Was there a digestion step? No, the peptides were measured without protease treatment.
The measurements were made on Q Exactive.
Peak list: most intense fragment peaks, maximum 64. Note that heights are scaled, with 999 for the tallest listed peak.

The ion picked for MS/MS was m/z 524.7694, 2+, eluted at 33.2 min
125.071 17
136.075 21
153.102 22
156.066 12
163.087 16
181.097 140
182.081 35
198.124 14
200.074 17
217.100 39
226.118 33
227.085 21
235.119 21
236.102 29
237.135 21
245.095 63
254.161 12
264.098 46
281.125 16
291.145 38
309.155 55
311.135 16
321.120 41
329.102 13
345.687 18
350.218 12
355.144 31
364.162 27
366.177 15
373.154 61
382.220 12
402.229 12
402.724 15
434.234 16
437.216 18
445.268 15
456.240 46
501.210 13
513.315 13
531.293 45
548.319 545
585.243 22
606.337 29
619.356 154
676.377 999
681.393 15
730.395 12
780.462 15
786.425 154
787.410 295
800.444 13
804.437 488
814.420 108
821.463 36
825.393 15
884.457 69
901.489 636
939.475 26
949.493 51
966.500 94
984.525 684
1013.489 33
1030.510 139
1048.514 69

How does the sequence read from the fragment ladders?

The precursor ion (m/z 524.7694, charge 2+) has a neutral mass of 1047.524 Da.

y fragments, read from the C-terminus, starting with one water and one proton (19.018):
y1 182.081: +163.063 = Y
y 548.319: +366.238 = a gap of unknown composition
y 619.356: +71.037 = A
y 676.377: +57.021 = G
y 804.437: +128.060 = Q
y 901.489: +97.052 = P
What is left from the last y ion to MH+: 147.04 = M(+15.99)

Take a proton (1.007) as the start and read the b series from the N-terminus:
b2 245.095: +244.088 = possibly D + E, or M(+15.99) + P (order not shown)
b3 373.154: +128.059 = Q
b 501.210: +128.056 = possibly Q, or A + G (order not shown)

Result: M[Oxidation]PQGA<366.238>Y, incomplete where a mass is shown.

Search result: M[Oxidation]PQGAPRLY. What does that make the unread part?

The gap of 366.238 is PRL, calculated 366.238.
Total: 1047.517 Da calculated, 1047.524 Da from the precursor.

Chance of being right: 99%
Peak identities: y1 +Y = 182.08 | y4 +PRL = 548.32 | y5 +A = 619.36 | y6 +G = 676.38 | y7 +Q = 804.44 | y7(2+) = 402.72 | y8 +P = 901.49 | b2 +M[Oxidation]P = 245.10 | b3 +Q = 373.15 | b5 +GA = 501.21 | y4-17 = 531.29 | y7-17 = 787.41 | y8-17 = 884.46 | b2-64 = 181.10 | b2-18 = 227.09 | b3-64 = 309.16 | b3-18 = 355.14 | b4-64 = 366.18 | b5-64 = 437.22 | a2 = 217.10 | PQ-28 internal = 198.12 | PQ internal = 226.12 | PR internal = 254.16 | GAPR internal = 382.22 | immonium Y = 136.08